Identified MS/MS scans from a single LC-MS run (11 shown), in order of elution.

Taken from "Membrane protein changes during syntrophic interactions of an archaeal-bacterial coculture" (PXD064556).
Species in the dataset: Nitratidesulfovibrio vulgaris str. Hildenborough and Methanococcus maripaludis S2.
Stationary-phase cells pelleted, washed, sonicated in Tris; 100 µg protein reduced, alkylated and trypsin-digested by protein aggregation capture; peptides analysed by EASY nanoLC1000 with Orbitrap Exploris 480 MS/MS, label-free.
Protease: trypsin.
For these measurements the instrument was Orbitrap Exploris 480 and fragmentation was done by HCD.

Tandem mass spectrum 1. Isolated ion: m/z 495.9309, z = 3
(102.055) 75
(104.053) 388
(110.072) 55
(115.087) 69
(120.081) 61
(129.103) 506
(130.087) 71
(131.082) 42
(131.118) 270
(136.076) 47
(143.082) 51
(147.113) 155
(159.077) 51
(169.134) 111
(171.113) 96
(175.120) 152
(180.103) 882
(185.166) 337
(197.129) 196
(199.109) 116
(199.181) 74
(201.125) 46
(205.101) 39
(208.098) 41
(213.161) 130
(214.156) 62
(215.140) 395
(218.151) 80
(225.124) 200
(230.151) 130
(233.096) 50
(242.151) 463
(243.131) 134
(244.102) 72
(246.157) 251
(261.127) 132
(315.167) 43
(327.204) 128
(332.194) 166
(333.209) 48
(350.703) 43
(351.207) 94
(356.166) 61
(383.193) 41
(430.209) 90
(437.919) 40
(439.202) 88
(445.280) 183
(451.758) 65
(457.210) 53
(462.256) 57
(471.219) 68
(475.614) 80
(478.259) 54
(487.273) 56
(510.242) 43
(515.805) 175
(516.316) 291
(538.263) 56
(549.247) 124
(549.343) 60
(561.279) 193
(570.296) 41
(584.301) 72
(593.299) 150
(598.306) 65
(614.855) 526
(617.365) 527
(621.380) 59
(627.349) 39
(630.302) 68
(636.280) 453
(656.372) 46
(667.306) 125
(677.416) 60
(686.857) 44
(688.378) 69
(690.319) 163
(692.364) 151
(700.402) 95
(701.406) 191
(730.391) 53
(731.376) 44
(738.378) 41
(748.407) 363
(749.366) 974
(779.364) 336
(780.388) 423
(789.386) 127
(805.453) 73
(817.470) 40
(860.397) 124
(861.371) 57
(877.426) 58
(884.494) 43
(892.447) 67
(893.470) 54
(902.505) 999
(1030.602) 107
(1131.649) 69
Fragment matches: 175.120: y1 | 561.279: y6 | 690.319: y7 | 789.386: y8 | 143.082: b2 | 471.219: b6 | 584.301: b7 | 115.087: a2 | 102.055: imm(E)
Best hit: AAAGAEIIVEGNGASR
Chance of being right: 90%
Further peaks fit a co-eluting peptide: VIIEEAYR, charge 2, m/z 496.78; its peaks: 213.161: b2 | 538.263: y4 | 667.306: y5 | 780.388: y6 | 893.470: y7

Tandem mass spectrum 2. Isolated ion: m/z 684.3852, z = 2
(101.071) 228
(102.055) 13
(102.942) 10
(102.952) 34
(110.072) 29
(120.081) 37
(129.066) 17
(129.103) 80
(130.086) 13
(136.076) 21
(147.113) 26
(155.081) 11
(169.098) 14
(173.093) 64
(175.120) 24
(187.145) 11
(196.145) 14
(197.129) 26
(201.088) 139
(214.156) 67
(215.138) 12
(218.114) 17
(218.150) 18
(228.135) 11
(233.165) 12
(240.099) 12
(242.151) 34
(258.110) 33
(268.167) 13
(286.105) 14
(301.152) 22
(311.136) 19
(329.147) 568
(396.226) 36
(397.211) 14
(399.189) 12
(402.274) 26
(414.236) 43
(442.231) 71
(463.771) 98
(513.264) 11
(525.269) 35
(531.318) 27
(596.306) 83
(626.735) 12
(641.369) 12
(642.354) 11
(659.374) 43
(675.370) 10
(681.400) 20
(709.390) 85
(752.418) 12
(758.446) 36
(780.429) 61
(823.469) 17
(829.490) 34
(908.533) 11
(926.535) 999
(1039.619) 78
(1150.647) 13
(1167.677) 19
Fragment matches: 147.113: y1 | 218.150: y2 | 402.274: y4 | 531.318: y5 | 659.374: y6 | 758.446: y7 | 926.535: y9 | 463.771: y9++ | 1039.619: y10 | 1167.677: y11 | 201.088: b2 | 329.147: b3 | 442.231: b4 | 709.390: b7 | 129.103: y1-H2O | 130.086: y1-NH3 | 641.369: y6-H2O | 642.354: y6-NH3 | 1150.647: y11-NH3 | 311.136: b3-H2O | 173.093: a2 | 301.152: a3 | 414.236: a4 | 681.400: a7 | 169.098: int(PA) | 214.156: int(QI-CO) | 228.135: int(VQ) | 240.099: int(EQ-H2O) | 242.151: int(QI) | 258.110: int(EQ) | 268.167: int(PAV) | 396.226: int(PAVQ) | 525.269: int(PAVQE) | 596.306: int(PAVQEA) | 101.071: imm(Q) | 102.055: imm(E)
Best hit: AEQIPAVQEALAK
Chance of being right: 99%

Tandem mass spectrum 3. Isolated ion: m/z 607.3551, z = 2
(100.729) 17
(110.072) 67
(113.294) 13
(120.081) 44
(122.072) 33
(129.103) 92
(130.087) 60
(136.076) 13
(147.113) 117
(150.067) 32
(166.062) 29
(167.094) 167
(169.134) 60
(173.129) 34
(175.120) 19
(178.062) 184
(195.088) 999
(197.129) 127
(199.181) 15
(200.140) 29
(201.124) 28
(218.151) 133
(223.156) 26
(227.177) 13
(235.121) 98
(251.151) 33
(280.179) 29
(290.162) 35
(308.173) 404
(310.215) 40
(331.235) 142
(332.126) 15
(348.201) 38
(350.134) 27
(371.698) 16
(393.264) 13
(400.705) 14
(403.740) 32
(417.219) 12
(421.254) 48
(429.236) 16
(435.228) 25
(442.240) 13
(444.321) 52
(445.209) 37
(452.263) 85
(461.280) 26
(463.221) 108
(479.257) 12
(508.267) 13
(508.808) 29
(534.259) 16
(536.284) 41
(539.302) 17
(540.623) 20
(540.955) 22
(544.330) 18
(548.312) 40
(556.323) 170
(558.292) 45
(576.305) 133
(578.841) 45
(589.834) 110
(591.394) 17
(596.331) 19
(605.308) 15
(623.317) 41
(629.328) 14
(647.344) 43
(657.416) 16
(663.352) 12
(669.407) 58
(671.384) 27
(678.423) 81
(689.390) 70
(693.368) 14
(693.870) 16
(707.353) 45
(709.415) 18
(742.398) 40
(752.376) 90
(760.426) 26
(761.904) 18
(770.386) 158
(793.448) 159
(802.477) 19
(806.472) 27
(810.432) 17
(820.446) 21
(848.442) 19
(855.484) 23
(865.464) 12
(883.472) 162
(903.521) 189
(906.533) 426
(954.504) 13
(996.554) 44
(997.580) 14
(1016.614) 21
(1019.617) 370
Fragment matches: 147.113: y1 | 218.151: y2 | 331.235: y3 | 444.321: y4 | 591.394: y5 | 678.423: y6 | 793.448: y7 | 906.533: y8 | 1019.617: y9 | 578.841: y10++ | 195.088: b2 | 308.173: b3 | 421.254: b4 | 536.284: b5 | 623.317: b6 | 770.386: b7 | 883.472: b8 | 442.240: b8++ | 996.554: b9 | 129.103: y1-H2O | 130.087: y1-NH3 | 200.140: y2-H2O | 201.124: y2-NH3 | 290.162: b3-H2O | 605.308: b6-H2O | 752.376: b7-H2O | 865.464: b8-H2O | 167.094: a2 | 280.179: a3 | 393.264: a4 | 199.181: int(II-CO) | 223.156: int(HI-CO) | 227.177: int(II) | 251.151: int(HI) | 332.126: int(DSF-H2O) | 350.134: int(DSF) | 429.236: int(IIDS) | 461.280: int(SFIL) | 463.221: int(IDSF) | 110.072: imm(H) | 120.081: imm(F)
Best hit: GHIIDSFILAK
Chance of being right: 99%

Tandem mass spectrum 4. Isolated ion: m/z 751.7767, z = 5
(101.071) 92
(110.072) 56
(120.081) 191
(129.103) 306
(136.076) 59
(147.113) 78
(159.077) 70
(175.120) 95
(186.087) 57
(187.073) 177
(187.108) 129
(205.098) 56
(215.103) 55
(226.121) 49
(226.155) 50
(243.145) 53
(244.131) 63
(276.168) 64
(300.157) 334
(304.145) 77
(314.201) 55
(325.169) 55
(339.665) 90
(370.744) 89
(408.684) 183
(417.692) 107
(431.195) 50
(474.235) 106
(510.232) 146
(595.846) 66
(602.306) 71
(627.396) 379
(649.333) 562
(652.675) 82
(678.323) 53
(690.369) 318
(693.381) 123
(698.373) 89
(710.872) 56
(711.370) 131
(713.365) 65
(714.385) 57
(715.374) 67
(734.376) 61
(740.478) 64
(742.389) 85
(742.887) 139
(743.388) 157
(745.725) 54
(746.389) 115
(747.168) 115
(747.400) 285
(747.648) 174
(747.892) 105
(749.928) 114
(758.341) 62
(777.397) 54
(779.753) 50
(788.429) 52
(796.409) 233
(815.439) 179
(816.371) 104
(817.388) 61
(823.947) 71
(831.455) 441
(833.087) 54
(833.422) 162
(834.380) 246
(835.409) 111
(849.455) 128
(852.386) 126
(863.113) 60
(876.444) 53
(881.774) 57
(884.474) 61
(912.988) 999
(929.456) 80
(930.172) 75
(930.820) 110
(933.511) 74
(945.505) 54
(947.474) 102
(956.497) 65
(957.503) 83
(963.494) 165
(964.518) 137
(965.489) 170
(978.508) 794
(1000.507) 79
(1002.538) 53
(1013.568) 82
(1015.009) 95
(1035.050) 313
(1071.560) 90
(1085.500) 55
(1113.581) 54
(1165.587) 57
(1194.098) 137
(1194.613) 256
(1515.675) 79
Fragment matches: 147.113: y1 | 964.518: y8 | 815.439: y14++ | 957.503: y16++ | 1015.009: y17++ | 1071.560: y18++ | 1165.587: y20++ | 777.397: y20+++ | 1194.098: y21++ | 796.409: y21+++ | 881.774: y24+++ | 510.232: b5 | 304.145: b6++ | 678.323: b7 | 339.665: b7++ | 852.386: b9 | 129.103: y1-H2O | 834.380: b9-H2O | 417.692: b9-H2O++ | 947.474: b10-H2O | 474.235: b10-H2O++ | 101.071: imm(Q) | 110.072: imm(H) | 120.081: imm(F)
Best hit: HVASDPASSLFGAQGGMIDFHPDVEPKPHHLVFSK
Chance of being right: 90%
Further peaks fit a co-eluting peptide: GELMYYLRTDGTDIPNRLK, charge 3, m/z 752.39; its peaks: 187.073: b2 | 300.157: b3 | 431.195: b4 | 627.396: y5 | 740.478: y6 | 1013.568: y9 | 1515.675: b13

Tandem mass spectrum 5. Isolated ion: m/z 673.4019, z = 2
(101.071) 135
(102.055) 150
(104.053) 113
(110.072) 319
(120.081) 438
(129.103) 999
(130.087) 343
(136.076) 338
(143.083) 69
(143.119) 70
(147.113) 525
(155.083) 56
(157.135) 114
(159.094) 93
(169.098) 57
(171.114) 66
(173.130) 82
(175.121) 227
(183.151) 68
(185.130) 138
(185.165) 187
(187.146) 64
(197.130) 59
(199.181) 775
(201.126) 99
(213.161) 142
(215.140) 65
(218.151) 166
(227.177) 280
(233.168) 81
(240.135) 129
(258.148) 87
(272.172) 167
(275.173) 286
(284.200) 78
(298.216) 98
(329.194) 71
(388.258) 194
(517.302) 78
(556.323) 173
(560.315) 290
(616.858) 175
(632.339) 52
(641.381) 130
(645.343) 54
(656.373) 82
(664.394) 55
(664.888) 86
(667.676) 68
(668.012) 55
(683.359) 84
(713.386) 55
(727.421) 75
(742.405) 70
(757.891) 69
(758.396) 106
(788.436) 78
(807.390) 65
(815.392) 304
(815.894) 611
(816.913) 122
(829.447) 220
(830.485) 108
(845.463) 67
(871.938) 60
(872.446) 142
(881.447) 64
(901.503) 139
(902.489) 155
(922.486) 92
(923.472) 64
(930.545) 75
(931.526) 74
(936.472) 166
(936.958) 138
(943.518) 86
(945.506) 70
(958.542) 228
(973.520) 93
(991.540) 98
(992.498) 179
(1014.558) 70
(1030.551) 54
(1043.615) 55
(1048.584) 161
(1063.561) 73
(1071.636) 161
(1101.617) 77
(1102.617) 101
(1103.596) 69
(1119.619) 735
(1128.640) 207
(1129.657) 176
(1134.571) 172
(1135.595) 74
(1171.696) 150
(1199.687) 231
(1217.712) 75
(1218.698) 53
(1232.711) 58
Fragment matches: 147.113: y1 | 218.151: y2 | 275.173: y3 | 388.258: y4 | 517.302: y5 | 788.436: y7 | 1048.584: y9 | 1119.619: y10 | 560.315: y10++ | 1232.711: y11 | 616.858: y11++ | 227.177: b2 | 298.216: b3 | 958.542: b8 | 1071.636: b9 | 1128.640: b10 | 1199.687: b11 | 129.103: y1-H2O | 130.087: y1-NH3 | 201.126: y2-NH3 | 258.148: y3-NH3 | 1101.617: y10-H2O | 199.181: a2 | 930.545: a8 | 1171.696: a11 | 664.394: p-H2O++ | 664.888: p-NH3++ | 102.055: imm(E) | 120.081: imm(F) | 1102.617: y10-H2O M+1
Best hit: LIAFLRDELGAK
Chance of being right: 99%

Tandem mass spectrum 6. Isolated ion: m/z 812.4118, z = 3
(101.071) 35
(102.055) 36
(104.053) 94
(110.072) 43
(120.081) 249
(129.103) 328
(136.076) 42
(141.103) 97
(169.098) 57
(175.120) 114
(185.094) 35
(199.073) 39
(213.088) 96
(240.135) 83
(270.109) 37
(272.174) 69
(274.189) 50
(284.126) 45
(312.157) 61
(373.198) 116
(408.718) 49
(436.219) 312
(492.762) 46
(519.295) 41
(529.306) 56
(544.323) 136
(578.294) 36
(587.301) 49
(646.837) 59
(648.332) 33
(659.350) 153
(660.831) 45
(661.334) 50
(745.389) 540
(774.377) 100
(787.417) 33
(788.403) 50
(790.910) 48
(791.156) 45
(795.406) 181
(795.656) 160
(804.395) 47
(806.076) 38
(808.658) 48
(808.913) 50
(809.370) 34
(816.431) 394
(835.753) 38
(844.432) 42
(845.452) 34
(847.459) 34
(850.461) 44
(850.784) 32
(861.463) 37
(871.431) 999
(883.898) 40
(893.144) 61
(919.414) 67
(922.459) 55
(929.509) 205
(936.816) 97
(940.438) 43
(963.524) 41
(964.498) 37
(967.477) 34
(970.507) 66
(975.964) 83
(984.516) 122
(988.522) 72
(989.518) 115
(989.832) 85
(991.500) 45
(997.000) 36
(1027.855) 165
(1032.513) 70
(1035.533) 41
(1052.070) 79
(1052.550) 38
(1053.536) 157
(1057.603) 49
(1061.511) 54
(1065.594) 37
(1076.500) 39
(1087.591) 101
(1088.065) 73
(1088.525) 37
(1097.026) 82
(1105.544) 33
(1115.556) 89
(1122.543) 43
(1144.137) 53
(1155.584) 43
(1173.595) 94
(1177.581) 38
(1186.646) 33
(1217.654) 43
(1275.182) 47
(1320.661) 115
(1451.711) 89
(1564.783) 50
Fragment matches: 175.120: y1 | 544.323: y5 | 659.350: y6 | 774.377: y7 | 871.431: y8 | 436.219: y8++ | 984.516: y9 | 492.762: y9++ | 1115.556: y10 | 1053.536: y18++ | 988.522: b8 | 1173.595: b10 | 587.301: b10++ | 1320.661: b11 | 660.831: b11++ | 1451.711: b12 | 1564.783: b13 | 199.073: b2-H2O | 312.157: b3-H2O | 970.507: b8-H2O | 1155.584: b10-H2O | 578.294: b10-H2O++ | 1122.543: b20-NH3++ | 102.055: a1 | 787.417: int(PLRYEQ) | 101.071: imm(Q) | 104.053: imm(M) | 120.081: imm(F) | 136.076: imm(Y) | 661.334: b11++ M+1
Best hit: ESIPLRYEQGFMLPDDGAQLR
Chance of being right: 99%
Further peaks fit a co-eluting peptide: APDGTMQDFLAGENRYALLEKIAPEESKR, charge 4, m/z 813.17; its peaks: 169.098: b2 | 284.126: b3 | 519.295: y4 | 648.332: y5 | 745.389: y6 | 929.509: y8 | 1057.603: y9 | 1186.646: y10

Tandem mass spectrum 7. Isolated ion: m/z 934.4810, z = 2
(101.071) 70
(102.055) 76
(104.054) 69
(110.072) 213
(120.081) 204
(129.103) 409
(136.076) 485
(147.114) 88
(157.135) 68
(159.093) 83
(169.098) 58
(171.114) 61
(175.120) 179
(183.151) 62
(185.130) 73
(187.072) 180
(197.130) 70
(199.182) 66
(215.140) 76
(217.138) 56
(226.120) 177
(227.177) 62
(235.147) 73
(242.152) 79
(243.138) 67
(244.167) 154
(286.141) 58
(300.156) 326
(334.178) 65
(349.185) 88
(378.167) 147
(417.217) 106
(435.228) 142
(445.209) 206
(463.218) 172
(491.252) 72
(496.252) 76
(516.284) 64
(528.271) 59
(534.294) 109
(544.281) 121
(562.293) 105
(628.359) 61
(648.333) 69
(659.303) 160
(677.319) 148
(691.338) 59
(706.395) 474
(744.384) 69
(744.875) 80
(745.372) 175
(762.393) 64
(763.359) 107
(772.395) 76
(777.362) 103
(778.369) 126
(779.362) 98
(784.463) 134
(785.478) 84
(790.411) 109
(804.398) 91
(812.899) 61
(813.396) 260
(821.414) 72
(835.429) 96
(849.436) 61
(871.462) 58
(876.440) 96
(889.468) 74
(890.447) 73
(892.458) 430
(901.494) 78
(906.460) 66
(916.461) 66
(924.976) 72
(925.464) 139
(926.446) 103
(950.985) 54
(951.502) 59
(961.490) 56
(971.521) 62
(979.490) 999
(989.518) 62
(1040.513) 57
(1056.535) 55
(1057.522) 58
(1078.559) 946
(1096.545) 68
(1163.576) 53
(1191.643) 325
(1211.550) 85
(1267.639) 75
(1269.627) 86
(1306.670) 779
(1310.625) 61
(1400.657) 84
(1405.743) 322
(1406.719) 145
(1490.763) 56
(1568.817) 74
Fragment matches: 175.120: y1 | 349.185: y3 | 496.252: y4 | 706.395: y6 | 835.429: y7 | 892.458: y8 | 979.490: y9 | 1078.559: y10 | 1191.643: y11 | 1306.670: y12 | 1405.743: y13 | 1568.817: y14 | 187.072: b2 | 300.156: b3 | 463.218: b4 | 562.293: b5 | 677.319: b6 | 790.411: b7 | 889.468: b8 | 961.490: y9-H2O | 445.209: b4-H2O | 544.281: b5-H2O | 659.303: b6-H2O | 772.395: b7-H2O | 871.462: b8-H2O | 102.055: a1 | 435.228: a4 | 534.294: a5 | 925.464: p-H2O++ | 171.114: int(GL) | 334.178: int(GLY) | 378.167: int(YVD) | 491.252: int(LYVD) | 120.081: imm(F) | 136.076: imm(Y)
Best hit: EGLYVDIVSGEPLFSSR
Chance of being right: 99%

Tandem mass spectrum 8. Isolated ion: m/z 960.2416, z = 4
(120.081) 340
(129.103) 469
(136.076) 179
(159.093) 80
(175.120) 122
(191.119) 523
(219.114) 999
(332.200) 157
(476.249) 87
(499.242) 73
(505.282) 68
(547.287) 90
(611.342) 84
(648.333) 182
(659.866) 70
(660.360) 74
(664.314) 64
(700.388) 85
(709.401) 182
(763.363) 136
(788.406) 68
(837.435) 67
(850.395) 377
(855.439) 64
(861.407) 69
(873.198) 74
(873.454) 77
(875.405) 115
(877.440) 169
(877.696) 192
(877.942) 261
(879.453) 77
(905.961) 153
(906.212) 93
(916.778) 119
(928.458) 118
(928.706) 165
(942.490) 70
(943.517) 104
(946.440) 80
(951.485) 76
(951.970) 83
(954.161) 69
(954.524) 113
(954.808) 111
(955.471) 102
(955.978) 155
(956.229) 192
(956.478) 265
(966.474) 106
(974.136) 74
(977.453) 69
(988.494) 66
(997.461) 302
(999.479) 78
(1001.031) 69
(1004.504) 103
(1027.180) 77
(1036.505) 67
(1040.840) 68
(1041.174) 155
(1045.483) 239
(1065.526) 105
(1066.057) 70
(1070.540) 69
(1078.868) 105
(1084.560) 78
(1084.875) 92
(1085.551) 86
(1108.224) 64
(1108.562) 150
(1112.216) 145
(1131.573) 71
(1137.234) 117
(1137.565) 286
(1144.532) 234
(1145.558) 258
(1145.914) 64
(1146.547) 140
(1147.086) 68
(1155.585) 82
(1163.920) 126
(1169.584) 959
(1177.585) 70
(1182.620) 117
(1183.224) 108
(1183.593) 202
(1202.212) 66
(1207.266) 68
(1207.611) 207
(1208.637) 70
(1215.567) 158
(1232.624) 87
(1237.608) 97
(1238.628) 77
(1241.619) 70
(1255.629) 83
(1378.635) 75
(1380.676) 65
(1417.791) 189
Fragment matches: 175.120: y1 | 476.249: y4 | 547.287: y5 | 648.333: y6 | 763.363: y7 | 850.395: y8 | 997.461: y9 | 1144.532: y10 | 1215.567: y11 | 1378.635: y12 | 875.405: y16++ | 1045.483: y19++ | 1108.224: y30+++ | 1137.234: y31+++ | 1169.584: y32+++ | 877.440: y32++++ | 219.114: b2 | 332.200: b3 | 191.119: a2 | 955.978: p-NH3++++ | 611.342: int(PSAELL) | 120.081: imm(F) | 136.076: imm(Y) | 877.696: y32++++ M+1 | 877.942: y32++++ M+2 | 956.229: p-NH3++++ M+1 | 956.478: p-NH3++++ M+2 | 1108.562: y30+++ M+1 | 1137.565: y31+++ M+1
Best hit: AFLPSAELLHAIRETVPQDKDGAYAFFSDTAATER
Chance of being right: 90%

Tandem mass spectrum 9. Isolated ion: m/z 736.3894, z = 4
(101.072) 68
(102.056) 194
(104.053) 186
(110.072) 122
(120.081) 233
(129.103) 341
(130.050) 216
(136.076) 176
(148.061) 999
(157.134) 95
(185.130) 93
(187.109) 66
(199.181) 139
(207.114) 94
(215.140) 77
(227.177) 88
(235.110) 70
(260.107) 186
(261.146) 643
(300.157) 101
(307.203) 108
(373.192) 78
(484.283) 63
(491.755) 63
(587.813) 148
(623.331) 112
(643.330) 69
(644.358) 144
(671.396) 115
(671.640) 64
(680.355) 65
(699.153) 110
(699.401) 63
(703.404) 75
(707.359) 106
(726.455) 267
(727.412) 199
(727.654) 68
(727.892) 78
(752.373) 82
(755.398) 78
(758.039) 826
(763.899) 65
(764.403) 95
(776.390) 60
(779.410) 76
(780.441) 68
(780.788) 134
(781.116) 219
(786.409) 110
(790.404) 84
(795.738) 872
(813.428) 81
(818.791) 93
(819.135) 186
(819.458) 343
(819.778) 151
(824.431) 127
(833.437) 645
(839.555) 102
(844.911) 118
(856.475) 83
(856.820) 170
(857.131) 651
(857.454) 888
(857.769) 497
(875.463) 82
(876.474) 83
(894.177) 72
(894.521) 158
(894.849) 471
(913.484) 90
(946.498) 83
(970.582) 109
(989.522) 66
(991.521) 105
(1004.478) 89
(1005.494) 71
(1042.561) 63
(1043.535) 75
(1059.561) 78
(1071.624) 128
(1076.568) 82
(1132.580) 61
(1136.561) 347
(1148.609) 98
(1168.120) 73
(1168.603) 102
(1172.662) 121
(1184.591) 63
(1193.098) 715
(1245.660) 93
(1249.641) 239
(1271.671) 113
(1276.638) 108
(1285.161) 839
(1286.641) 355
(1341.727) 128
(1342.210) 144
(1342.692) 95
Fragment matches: 148.061: y1 | 261.146: y2 | 235.110: b2 | 876.474: b8 | 991.521: b9 | 1276.638: b12 | 707.359: b13++ | 763.899: b14++ | 813.428: b15++ | 1136.561: b20++ | 758.039: b20+++ | 1193.098: b21++ | 795.738: b21+++ | 1249.641: b22++ | 833.437: b22+++ | 1285.161: b23++ | 1341.727: b24++ | 130.050: y1-H2O | 755.398: b14-NH3++ | 1184.591: b21-NH3++ | 207.114: a2 | 157.134: int(LA-CO) | 185.130: int(LA) | 199.181: int(IL-CO) | 227.177: int(IL) | 102.056: imm(E) | 104.053: imm(M) | 110.072: imm(H) | 136.076: imm(Y) | 764.403: b14++ M+1
Best hit: YAGTEIKIDGVEHLVMREDDILAIIE
Chance of being right: 99%

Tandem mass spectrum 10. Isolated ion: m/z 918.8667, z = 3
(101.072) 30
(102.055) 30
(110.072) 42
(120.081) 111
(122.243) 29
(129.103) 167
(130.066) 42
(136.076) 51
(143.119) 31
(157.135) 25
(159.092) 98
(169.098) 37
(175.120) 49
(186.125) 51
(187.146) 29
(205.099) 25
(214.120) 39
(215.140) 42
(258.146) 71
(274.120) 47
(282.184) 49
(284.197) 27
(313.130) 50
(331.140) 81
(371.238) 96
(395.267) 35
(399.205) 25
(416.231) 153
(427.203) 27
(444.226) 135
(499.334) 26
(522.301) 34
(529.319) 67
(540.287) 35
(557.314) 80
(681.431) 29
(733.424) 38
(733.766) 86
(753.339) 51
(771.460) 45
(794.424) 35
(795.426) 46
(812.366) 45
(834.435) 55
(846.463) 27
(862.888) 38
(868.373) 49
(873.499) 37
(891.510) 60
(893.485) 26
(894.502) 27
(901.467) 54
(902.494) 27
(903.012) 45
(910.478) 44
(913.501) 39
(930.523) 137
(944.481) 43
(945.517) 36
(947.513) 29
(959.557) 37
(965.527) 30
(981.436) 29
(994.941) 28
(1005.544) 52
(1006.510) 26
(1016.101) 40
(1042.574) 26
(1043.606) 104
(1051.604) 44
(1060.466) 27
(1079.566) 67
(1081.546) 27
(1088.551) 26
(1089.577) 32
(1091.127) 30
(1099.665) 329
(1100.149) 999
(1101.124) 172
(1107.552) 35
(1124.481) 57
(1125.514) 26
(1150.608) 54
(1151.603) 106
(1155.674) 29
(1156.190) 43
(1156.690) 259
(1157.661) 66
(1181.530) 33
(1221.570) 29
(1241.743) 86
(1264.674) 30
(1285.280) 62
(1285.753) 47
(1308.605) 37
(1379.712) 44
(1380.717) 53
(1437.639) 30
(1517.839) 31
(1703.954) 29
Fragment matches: 175.120: y1 | 371.238: y3 | 186.125: y3++ | 499.334: y4 | 873.499: y8 | 930.523: y9 | 1043.606: y10 | 522.301: y10++ | 1156.690: y11 | 1517.839: y14 | 1156.190: y22++ | 274.120: b2 | 331.140: b3 | 444.226: b4 | 557.314: b5 | 913.501: y9-NH3 | 1091.127: y21-NH3++ | 313.130: b3-H2O | 416.231: a4 | 258.146: int(SGI) | 282.184: int(IPA) | 284.197: int(GII) | 395.267: int(IIPA) | 120.081: imm(F) | 159.092: imm(W)
Best hit: WSGIIPALLTGKFDVIIGGMSVKPVR
Chance of being right: 99%

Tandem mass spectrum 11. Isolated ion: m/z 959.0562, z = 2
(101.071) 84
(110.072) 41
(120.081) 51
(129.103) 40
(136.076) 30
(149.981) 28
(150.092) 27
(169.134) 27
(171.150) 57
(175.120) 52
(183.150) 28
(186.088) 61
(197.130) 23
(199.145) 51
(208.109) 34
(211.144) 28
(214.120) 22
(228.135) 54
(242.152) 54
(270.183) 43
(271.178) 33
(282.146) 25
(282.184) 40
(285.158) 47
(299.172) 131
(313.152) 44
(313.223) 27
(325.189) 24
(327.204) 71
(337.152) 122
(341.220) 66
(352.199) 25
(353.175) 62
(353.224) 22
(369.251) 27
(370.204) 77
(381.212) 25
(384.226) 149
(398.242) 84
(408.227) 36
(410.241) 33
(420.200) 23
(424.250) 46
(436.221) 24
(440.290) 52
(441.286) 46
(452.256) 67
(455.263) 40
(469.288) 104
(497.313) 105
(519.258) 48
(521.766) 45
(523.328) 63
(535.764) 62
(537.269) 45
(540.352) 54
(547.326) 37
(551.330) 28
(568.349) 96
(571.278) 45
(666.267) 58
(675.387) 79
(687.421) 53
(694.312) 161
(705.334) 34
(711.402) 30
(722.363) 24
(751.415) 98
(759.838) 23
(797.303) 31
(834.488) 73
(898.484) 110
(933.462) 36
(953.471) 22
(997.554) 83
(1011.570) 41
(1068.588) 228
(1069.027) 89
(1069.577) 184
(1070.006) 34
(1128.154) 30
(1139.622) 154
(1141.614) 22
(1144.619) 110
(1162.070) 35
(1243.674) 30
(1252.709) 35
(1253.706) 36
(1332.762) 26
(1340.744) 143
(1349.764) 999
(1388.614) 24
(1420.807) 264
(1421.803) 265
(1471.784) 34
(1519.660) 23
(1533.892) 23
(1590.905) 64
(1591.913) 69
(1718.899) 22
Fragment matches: 175.120: y1 | 547.326: y5 | 751.415: y7 | 898.484: y8 | 1011.570: y9 | 1068.588: y10 | 1139.622: y11 | 1252.709: y12 | 1349.764: y13 | 675.387: y13++ | 1420.807: y14 | 1533.892: y15 | 1590.905: y16 | 199.145: b2 | 327.204: b3 | 384.226: b4 | 497.313: b5 | 568.349: b6 | 271.178: y2-NH3 | 551.330: b6-NH3 | 171.150: a2 | 540.352: a6 | 183.150: int(PL-CO) | 186.088: int(QG) | 211.144: int(PL) | 228.135: int(VQ) | 242.152: int(GLA) | 282.184: int(LAP) | 285.158: int(VQG) | 299.172: int(QGL) | 398.242: int(VQGL) | 101.071: imm(Q) | 120.081: imm(F) | 1253.706: y12 M+1 | 1421.803: y14 M+1 | 1591.913: y16 M+1
Best hit: VVQGLAPLAGLFGFSTALR
Chance of being right: 99%